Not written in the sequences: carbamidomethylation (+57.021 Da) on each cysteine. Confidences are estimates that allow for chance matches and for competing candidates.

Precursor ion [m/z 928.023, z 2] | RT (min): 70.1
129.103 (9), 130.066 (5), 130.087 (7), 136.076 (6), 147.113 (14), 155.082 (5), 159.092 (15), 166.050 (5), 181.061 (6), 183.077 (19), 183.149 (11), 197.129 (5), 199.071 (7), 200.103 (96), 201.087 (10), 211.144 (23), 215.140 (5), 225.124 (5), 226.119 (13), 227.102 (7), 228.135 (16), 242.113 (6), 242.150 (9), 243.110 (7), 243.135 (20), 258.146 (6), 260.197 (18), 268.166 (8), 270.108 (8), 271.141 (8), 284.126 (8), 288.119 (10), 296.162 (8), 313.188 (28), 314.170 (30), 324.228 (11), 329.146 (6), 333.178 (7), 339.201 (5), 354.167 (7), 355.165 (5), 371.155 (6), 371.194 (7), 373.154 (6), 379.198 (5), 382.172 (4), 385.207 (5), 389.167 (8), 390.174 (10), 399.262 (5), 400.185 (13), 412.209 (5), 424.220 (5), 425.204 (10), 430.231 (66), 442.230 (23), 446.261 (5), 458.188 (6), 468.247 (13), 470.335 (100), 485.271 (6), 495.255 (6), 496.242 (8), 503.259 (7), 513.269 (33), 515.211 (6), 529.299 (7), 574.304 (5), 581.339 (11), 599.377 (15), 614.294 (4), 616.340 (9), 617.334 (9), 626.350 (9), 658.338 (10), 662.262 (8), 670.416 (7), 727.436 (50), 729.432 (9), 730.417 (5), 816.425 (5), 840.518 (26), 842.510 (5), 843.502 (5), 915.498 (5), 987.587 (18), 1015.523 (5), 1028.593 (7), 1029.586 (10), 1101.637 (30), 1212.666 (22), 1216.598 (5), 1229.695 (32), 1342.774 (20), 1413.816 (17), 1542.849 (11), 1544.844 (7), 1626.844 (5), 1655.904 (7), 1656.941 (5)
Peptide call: AQIEAIQNFIGAEPLIK (confident)
Molecular formula: C85H139N21O25
Calculated mass: 1854.0251 Da
Matched intensity: 64%
Bonds covered: 14 of 16
Fragment matches: 147.113: y1, 260.197: y2, 470.335: y4, 599.377: y5, 670.416: y6, 727.436: y7, 840.518: y8, 987.587: y9, 1101.637: y10, 1229.695: y11, 1342.774: y12, 1413.816: y13, 1542.849: y14, 200.103: b2, 313.188: b3, 442.230: b4, 513.269: b5, 626.350: b6, 1015.523: b9, 129.103: y1-18, 130.087: y1-17, 1212.666: y11-17, 183.077: b2-17, 296.162: b3-17, 424.220: b4-18, 425.204: b4-17, 495.255: b5-18, 496.242: b5-17, 485.271: a5, 183.149: PL-28 internal, 201.087: EA internal, 211.144: PL internal, 215.140: IE-28 internal, 225.124: IE-18 internal, 227.102: EP internal, 242.150: QI internal, 243.110: QN internal, 243.135: IE internal, 314.170: IEA internal, 324.228: PLI internal, 355.165: GAEP internal, 371.194: QIE internal, 503.259: IQNF internal

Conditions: The digest was prepared with trypsin. Fragmentation used: HCD.